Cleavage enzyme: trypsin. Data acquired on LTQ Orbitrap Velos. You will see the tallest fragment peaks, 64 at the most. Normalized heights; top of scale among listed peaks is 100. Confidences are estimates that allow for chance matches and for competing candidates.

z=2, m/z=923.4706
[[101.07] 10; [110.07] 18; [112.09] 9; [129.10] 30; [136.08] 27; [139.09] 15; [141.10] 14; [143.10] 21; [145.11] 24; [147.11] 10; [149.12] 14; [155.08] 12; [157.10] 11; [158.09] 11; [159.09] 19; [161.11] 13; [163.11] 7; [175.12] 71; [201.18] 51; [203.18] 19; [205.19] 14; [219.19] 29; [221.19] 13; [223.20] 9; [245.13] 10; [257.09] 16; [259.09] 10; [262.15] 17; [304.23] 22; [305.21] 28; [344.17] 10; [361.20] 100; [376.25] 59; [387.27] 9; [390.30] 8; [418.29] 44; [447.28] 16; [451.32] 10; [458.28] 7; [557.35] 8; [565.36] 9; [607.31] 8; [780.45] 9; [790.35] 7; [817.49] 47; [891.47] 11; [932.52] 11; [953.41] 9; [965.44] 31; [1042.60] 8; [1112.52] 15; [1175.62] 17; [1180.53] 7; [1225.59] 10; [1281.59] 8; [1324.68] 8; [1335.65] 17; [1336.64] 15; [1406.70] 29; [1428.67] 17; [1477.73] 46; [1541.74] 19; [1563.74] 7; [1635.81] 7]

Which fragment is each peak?
y2 361.20; y1 175.12; b1 418.29; Imm-Y 136.08; Imm-W 159.09; y11 1428.67; y1-NH3 158.09; y2-NH3 344.17; Imm-Q 101.07; Imm-R-NH3 112.09; y7 953.41; b2 565.36; b4 780.45; a1 390.30; y10 1281.59; y6 790.35; y9 1180.53

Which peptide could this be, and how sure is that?
(+304.21)-IFTNLYGEQDWR
Probability: 99%
Other contenders: none in contention

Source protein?
NADH dehydrogenase [ubiquinone] flavoprotein 1, mitochondrial (PHATR_43944, B5Y4V1), residues 45 to 56.

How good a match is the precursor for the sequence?
Compared with the calculated m/z (923.4755), the error amounts to -5.3 ppm.